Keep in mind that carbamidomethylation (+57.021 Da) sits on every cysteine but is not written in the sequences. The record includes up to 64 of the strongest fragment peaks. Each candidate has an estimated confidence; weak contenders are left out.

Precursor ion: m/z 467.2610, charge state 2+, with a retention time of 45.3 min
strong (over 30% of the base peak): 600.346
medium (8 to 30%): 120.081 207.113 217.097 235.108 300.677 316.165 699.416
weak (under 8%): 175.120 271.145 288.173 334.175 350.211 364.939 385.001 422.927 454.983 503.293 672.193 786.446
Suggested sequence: FSVPSQLR 99%
Modifications: none | Elemental formula: C42H68N12O12 | Theoretical neutral mass: 932.5080 Da | Error: -0.6 ppm | Bonds covered: 5 of 7 | Measured neutral mass: 932.507 Da | Order not shown by the fragments: S5-L7
Ion assignments:
ion	m/z
y1	175.120
y4	503.293
y5	600.346
y5^2+	300.677
y6	699.416
y6^2+	350.211
y7	786.446
b2	235.108
b3	334.175
b2-18	217.097
b3-18	316.165
a2	207.113
F immonium	120.081

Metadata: The sample was taken from Homo sapiens. Peptide fragmentation: HCD.